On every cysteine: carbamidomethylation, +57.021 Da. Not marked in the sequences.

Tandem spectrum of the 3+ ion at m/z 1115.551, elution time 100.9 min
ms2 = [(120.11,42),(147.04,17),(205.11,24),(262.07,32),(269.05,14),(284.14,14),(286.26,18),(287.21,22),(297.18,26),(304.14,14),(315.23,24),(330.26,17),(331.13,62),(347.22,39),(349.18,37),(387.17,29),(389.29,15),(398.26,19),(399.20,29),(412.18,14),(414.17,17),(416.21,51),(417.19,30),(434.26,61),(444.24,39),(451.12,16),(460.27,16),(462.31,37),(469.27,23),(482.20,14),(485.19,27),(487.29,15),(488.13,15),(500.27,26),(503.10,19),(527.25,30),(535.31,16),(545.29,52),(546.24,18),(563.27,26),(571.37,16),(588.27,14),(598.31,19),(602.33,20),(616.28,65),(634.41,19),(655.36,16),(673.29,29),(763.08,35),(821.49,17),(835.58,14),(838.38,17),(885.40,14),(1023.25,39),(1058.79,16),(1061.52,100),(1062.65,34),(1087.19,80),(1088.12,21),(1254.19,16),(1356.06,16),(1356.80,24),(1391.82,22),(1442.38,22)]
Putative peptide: FGGSLTAGFGNYGAYNTAAHVNLPEFNNISIK, probability 99%
Monoisotopic mass: 3343.6262 Da | Explained intensity: 61% | Cleavages seen: 16 of 31 | Order not fixed by the main ion series: F1-G2, G8-F9, G10-Y12, Y15-A19, H20-L23, P24-E25, F26-N28, S30-I31
Fragment annotation:
m/z 147.04: y1
m/z 347.22: y3
m/z 460.27: y4
m/z 835.58: y7
m/z 1061.52: y9
m/z 763.08: y13^2+
m/z 1023.25: y18^2+
m/z 1058.79: y19^2+
m/z 1087.19: y20^2+
m/z 1254.19: y23^2+
m/z 1356.06: y25^2+
m/z 1391.82: y26^2+
m/z 1442.38: y27^2+
m/z 205.11: b2
m/z 262.07: b3
m/z 349.18: b4
m/z 462.31: b5
m/z 563.27: b6
m/z 634.41: b7
m/z 838.38: b9
m/z 330.26: y3-17
m/z 331.13: b4-18
m/z 444.24: b5-18
m/z 545.29: b6-18
m/z 616.28: b7-18
m/z 673.29: b8-18
m/z 434.26: a5
m/z 535.31: a6
m/z 120.11: imm. F
m/z 546.24: b6-18 iso1
m/z 1062.65: y9 iso1

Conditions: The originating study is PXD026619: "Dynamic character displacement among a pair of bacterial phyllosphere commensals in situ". The study's record names Rhizobium sp. Leaf68 and Sphingomonas sp. Leaf257. Digested with trypsin. The peptide ions were fragmented by HCD; the mass spectrometer was Orbitrap Fusion. Fragments were measured at unit resolution, so match them within 0.5 m/z.